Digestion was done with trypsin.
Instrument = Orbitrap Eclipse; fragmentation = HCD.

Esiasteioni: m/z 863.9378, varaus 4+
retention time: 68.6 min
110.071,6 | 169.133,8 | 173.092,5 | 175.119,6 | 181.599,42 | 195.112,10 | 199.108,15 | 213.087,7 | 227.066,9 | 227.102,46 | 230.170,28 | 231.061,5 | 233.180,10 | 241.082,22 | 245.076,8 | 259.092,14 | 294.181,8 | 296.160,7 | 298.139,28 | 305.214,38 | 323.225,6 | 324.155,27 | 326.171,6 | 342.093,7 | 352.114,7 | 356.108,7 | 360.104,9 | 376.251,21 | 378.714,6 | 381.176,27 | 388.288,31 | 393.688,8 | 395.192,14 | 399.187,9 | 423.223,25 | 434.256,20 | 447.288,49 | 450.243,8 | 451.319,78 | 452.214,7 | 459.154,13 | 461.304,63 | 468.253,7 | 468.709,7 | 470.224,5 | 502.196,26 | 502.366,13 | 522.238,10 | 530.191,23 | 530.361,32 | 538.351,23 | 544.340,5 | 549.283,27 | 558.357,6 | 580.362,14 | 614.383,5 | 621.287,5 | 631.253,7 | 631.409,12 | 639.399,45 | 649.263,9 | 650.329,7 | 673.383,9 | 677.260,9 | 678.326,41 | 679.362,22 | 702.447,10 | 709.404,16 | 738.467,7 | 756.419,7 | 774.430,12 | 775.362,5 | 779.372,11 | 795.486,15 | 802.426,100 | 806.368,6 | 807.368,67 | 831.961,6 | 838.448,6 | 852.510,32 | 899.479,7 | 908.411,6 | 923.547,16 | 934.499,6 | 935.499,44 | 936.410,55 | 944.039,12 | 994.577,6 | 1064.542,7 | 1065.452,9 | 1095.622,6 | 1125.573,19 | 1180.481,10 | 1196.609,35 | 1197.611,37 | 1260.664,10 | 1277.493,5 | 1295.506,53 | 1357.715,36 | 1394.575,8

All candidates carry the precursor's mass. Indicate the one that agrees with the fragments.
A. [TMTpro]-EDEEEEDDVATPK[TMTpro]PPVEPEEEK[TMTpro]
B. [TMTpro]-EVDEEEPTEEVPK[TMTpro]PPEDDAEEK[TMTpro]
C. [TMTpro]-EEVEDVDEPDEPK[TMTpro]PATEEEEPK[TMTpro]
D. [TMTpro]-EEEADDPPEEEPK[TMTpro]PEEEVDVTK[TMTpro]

The answer is A, [TMTpro]-EDEEEEDDVATPK[TMTpro]PPVEPEEEK[TMTpro]. Matched b and y ions per candidate: 20 for A, 4 for B, 5 for C and 3 for D.

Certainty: very high, 99%
Interpreted peaks:
y(1) 451.32
y(2) 580.36
y(3) 709.40
y(4) 838.45
y(5) 935.50
y(5)^2+ 468.25
y(6) 1064.54
y(8) 1260.66
y(9) 1357.72
y(9)^2+ 679.36
y(11)^2+ 944.04
b(1) 434.26
b(2) 549.28
b(3) 678.33
b(4) 807.37
b(5) 936.41
b(6) 1065.45
b(7) 1180.48
b(8) 1295.51
b(9) 1394.58
b(8)-H2O 1277.49
a(3) 650.33
a(4) 779.37
a(5) 908.41
int. PPV 294.18
int. PVE 326.17
int. EDD-H2O 342.09
int. EDD 360.10
int. PPVE 423.22
int. TPK[TMTpro] 631.41
int. ATPK[TMTpro] 702.45
whole tag 305.21